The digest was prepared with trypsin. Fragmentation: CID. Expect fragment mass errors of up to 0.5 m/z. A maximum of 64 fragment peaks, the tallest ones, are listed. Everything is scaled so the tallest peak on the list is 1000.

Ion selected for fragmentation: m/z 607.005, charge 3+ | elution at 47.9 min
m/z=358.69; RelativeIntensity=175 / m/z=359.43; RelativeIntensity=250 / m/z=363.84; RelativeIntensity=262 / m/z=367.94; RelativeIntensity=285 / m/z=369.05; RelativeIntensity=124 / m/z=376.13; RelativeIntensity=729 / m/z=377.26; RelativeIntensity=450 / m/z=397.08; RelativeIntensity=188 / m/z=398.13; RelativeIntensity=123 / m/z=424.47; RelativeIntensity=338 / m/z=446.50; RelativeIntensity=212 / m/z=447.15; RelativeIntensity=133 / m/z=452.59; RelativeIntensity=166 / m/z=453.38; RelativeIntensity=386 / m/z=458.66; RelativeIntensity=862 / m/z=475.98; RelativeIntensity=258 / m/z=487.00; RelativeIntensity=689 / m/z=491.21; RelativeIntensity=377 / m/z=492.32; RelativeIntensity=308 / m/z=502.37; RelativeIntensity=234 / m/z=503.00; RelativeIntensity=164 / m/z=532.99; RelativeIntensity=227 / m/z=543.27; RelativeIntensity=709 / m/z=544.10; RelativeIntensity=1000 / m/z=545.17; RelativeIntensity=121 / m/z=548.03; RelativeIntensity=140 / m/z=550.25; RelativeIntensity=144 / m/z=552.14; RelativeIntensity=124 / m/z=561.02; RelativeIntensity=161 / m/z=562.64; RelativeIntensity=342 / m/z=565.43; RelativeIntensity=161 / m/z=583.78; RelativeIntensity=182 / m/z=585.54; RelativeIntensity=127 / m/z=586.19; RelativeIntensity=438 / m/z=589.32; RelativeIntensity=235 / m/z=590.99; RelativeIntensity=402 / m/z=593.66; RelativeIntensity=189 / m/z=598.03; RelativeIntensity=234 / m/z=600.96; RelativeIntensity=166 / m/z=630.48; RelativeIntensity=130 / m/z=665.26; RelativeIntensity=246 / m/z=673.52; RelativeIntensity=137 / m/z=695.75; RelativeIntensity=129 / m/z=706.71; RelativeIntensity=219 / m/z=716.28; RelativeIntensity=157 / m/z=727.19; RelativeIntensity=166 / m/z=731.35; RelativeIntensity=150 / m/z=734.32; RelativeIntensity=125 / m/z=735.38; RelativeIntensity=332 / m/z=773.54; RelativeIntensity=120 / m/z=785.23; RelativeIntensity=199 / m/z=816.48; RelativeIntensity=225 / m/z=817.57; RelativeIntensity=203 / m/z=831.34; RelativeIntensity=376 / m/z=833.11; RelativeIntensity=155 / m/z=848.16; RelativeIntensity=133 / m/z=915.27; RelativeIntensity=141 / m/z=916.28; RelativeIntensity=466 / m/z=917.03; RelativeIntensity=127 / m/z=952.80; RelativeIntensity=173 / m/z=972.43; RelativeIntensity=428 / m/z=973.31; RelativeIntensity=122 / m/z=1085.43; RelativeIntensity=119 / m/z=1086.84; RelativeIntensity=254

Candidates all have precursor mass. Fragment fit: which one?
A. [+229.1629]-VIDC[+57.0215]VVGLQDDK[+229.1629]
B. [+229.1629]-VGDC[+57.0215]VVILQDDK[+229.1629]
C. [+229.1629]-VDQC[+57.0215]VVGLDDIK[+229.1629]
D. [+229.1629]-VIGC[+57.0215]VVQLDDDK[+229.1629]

Choice A ([+229.1629]-VIDC[+57.0215]VVGLQDDK[+229.1629]). Counting the matched b and y ions gives 12 for A, 7 for B, 3 for C and 2 for D.

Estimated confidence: very strong
Peak identities: y1 376.13, y6^2 452.59, b6^2 458.66, b7^2 487.00, y2 491.21, y7^2 502.37, b8^2 543.27, y8^2 552.14, y4-H2O 716.28, y4 734.32, b5 816.48, b7 972.43, b7+i 973.31